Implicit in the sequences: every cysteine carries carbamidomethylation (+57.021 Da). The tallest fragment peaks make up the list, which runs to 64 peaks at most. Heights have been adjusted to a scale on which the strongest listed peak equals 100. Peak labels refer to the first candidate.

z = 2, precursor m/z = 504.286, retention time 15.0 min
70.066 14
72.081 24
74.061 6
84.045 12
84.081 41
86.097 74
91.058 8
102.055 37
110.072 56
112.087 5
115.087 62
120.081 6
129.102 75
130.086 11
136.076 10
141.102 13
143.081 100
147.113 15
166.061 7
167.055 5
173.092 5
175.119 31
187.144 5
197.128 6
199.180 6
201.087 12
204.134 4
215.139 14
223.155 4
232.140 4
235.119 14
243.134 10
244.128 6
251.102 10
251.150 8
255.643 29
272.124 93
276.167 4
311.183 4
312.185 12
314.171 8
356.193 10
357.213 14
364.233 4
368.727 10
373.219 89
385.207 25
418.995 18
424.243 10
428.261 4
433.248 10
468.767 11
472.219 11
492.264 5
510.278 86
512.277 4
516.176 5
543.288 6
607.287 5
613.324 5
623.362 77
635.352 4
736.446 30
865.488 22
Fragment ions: y1 = 175.12; y2 = 276.17; y3 = 373.22; y4 = 510.28; y4^2+ = 255.64; y5 = 623.36; y5^2+ = 312.19; y6 = 736.45; y6^2+ = 368.73; y7 = 865.49; y7^2+ = 433.25; y8^2+ = 468.77; b2 = 143.08; b3 = 272.12; b4 = 385.21; b6 = 635.35; y3-17 = 356.19; y4-18 = 492.26; y7-18^2+ = 424.24; a2 = 115.09; a3 = 244.13; a4 = 357.21; int. AE-28 = 173.09; int. AE = 201.09; int. EI-28 = 215.14; int. IH-28 = 223.16; int. HP = 235.12; int. EI = 243.13; int. IH = 251.15; int. AEI = 314.17; int. IIH = 364.23; imm P = 70.07; imm T = 74.06; imm E-18 = 84.05; imm L/I = 86.10; imm E = 102.06; imm H = 110.07; imm R-17 = 112.09
Hits: {"AAEIIHPTR": "99%"}
Modifications: none; Formula: C44H74N14O13; Calculated monoisotopic mass: 1006.5560 Da; Bond coverage: 8 of 8; Precursor neutral mass: 1006.557 Da; Stretches of unproven order: none

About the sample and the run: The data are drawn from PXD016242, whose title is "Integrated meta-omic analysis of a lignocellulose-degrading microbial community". Experimental condition: organism: SEM1b microbial consortium (Ruminiclostridium thermocellum, Coprothermobacter proteolyticus, Methanothermobacter thermautotrophicus and others); material: cells from culture; medium: spruce cellulose medium; time: 23 h. Peptides were generated by digestion with trypsin. Data were collected with HCD fragmentation on Q Exactive.